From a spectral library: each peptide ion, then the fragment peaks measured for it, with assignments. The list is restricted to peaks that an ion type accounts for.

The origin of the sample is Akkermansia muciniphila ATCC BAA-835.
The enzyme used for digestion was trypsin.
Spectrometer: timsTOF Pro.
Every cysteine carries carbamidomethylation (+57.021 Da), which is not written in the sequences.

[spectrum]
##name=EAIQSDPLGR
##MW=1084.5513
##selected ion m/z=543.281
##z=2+
Ion m/z,abundance,assignment
242.151,3,int(IQ)
296.156,4,b3-H2O
313.113,3,int(QSD-H2O)
314.172,6,b3
331.124,6,int(QSD)
345.224,4,y3
386.699,10,y7++
424.218,7,b4-H2O
425.249,3,y4-NH3
442.225,3,b4
442.275,53,y4
529.259,4,b5
557.303,16,y5
626.273,3,b6-H2O
626.318,3,y6-H2O
644.282,6,b6
644.333,100,y6
754.378,3,y7-H2O
755.364,25,y7-NH3
772.390,86,y7
885.475,34,y8
1085.549,8,p
Confidence in the match: near certain, 99%

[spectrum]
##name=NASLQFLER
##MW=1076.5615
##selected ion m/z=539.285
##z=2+
Ion m/z,abundance,assignment
255.112,11,b3-H2O
273.120,5,b3
276.134,4,int(QF)
304.160,15,y2
329.181,10,int(SLQ)
368.192,11,b4-H2O
400.217,5,y3-NH3
417.243,13,y3
482.264,11,y8++
514.263,3,b5
547.286,5,y4-NH3
564.312,100,y4
675.342,16,y5-NH3
692.371,91,y5
805.450,60,y6
874.474,12,y7-H2O
875.447,5,y7-NH3
892.483,98,y7
963.515,6,y8
1077.559,16,p
Confidence in the match: near certain, 99%

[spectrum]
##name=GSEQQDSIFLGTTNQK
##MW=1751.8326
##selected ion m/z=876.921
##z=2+
Ion m/z,abundance,assignment
384.147,8,b4-H2O
389.217,4,y3
490.261,18,y4
530.224,9,b5
591.313,8,y5
645.247,6,b6
648.329,40,y6
714.266,6,b7-H2O
731.361,3,y13-H2O++
731.868,7,y13-NH3++
761.412,25,y7
845.366,11,b8
908.474,18,y8
1021.559,5,y9
1105.515,6,b10
1223.629,5,y11
1479.734,12,y13
1752.828,100,p
Confidence in the match: near certain, 99%

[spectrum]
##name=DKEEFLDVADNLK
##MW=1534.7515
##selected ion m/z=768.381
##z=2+
Ion m/z,abundance,assignment
226.117,1,b2-H2O
244.131,1,b2
373.174,4,b3
374.239,2,y3
489.265,1,y4
502.214,3,b4
560.302,4,y5
649.278,2,b5
659.370,2,y6
734.365,1,a6
762.360,2,b6
774.395,5,y7
877.381,1,b7
887.472,3,y8
1034.551,1,y9
1163.590,2,y10
1420.727,3,y12
1535.753,100,p
Confidence in the match: near certain, 99%